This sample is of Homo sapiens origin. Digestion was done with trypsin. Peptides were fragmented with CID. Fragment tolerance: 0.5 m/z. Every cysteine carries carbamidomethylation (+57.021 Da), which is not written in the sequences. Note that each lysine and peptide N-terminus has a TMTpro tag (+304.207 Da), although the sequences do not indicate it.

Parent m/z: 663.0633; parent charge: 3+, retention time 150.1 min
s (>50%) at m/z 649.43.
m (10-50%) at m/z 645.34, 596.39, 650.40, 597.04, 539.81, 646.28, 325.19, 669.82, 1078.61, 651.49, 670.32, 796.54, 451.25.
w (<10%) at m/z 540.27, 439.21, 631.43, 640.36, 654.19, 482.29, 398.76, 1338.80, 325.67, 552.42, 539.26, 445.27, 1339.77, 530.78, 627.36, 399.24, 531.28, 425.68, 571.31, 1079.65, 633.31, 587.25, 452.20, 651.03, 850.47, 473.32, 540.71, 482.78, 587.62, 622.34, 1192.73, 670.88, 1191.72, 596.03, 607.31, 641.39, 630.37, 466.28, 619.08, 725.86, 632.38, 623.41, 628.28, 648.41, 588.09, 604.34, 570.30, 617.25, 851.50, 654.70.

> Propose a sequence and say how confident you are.
FSTPILDLFPTK, 99%

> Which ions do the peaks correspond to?
y3^2+ at 325.19; y4^2+ at 398.76; y1 at 451.25; b6-H2O^2+ at 473.32; b6^2+ at 482.29; b7-H2O^2+ at 530.78; b2 at 539.26; b7^2+ at 539.81; y2 at 552.42; b8^2+ at 596.39; b3-H2O at 622.34; y3-H2O at 631.43; b3 at 640.36; b3 M+1 at 641.39; y3 at 649.43; y3 M+1 at 650.40; b9^2+ at 669.82; y4 at 796.54; b5 at 850.47; b5 M+1 at 851.50; b7 at 1078.61; b7 M+1 at 1079.65; b8 at 1191.72; b9 at 1338.80; b9 M+1 at 1339.77